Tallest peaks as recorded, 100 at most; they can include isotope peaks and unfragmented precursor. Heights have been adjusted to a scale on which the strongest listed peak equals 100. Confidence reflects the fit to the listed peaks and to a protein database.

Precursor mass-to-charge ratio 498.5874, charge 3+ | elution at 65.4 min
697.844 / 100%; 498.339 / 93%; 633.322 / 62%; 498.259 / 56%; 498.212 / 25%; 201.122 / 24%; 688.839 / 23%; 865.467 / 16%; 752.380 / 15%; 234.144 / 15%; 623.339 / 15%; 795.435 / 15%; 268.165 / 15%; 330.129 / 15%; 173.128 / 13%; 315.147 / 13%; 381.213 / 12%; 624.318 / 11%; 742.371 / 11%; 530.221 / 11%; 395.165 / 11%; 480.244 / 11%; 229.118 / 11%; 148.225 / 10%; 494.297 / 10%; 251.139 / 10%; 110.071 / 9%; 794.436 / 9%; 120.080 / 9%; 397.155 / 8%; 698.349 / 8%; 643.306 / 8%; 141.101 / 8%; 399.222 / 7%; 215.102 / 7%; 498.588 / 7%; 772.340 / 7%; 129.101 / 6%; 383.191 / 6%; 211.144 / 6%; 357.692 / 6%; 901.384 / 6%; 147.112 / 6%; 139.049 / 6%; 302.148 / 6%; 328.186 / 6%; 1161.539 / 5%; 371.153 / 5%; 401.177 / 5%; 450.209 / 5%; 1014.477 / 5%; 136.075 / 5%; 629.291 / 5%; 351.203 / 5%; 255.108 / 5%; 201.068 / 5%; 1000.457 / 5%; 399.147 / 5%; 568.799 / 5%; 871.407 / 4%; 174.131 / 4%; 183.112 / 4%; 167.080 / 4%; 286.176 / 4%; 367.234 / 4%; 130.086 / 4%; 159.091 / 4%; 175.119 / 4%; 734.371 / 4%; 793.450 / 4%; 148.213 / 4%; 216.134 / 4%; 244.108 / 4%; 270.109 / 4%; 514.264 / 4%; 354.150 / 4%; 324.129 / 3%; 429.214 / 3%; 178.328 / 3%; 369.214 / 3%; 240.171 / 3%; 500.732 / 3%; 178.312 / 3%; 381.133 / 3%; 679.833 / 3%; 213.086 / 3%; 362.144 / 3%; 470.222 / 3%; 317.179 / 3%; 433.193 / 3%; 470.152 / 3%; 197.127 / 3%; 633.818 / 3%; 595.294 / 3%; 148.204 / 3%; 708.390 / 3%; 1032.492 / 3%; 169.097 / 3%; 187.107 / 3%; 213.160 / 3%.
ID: VEERDLEELFSK
Posterior probability: 65%
Lower-ranked matches: VEERDLEEIFSK - 35%
What each peak is (first sequence):
- y11^2, 697.844
- y10^2, 633.322
- a2, 201.122
- y11-H2O^2, 688.839
- y7, 865.467
- y6, 752.380
- y2, 234.144
- y5, 623.339
- b5^2, 315.147
- y3, 381.213
- y10-H2O^2, 624.318
- b6, 742.371
- EERD internal, 530.221
- b2, 229.118
- y4, 494.297
- imm. F, 120.080
- y11^2+i, 698.349
- prec^3, 498.588
- y1-H2O, 129.101
- y1, 147.112
- ERD internal, 401.177
- b5, 629.291
- b8, 1000.457
- y9^2, 568.799
- b7, 871.407
- y1-NH3, 130.086
- y6-H2O, 734.371
- y2-H2O, 216.134
- b4, 514.264
- b8^2, 500.732
- y10^2+i, 633.818

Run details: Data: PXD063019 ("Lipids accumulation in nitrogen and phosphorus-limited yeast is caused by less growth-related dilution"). The study covers Yarrowia lipolytica and Rhodotorula toruloides. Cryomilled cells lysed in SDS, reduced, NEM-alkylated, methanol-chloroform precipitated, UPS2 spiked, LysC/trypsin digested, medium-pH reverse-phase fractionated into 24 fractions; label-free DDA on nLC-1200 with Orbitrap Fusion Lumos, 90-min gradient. Experimental condition: strain: IFO0880; material: cells; method: label-free data-dependent acquisition, Orbitrap Fusion Lumos. Peptides were produced with trypsin as the protease. The peptide ions were fragmented by HCD.